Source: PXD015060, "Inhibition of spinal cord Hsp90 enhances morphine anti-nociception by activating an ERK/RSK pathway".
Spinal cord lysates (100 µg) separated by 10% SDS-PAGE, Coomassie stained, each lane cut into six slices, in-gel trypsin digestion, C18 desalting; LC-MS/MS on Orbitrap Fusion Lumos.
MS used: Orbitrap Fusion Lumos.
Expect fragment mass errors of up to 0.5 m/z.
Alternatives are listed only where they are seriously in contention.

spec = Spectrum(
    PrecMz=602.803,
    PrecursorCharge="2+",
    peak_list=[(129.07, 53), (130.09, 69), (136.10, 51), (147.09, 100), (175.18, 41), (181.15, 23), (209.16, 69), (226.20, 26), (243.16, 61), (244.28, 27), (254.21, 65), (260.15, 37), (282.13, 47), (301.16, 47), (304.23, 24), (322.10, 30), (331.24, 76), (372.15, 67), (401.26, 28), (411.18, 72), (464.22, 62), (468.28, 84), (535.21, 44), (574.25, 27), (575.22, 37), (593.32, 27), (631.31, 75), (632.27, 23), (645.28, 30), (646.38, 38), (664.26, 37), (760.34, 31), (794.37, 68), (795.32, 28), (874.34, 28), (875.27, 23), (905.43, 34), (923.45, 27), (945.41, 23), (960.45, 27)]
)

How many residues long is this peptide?
10 residues.

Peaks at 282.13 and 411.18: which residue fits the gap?
Gap: 129.05 | Match: glutamate (E) | Residue mass: 129.04

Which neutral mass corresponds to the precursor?
Take the m/z, subtract 1.00728, multiply what remains by 2, and you get 1203.591 Da.

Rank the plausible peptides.
(-17.03)-QGLEYYHALK, almost certain

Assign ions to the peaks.
129.07 y1-H2O+, 136.10 imm(Y), 147.09 y1+, 254.21 a3+, 260.15 y2+, 282.13 b3+, 331.24 y3+, 411.18 b4+, 468.28 y4+, 574.25 b5+, 631.31 y5+, 632.27 y5+ M+1, 794.37 y6+, 795.32 y6+ M+1, 874.34 b7+, 923.45 y7+, 945.41 b8+

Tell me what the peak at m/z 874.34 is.
m/z 874.34 is labelled b7+, which refers to the first 7 residues (QGLEYYH), charge 1+.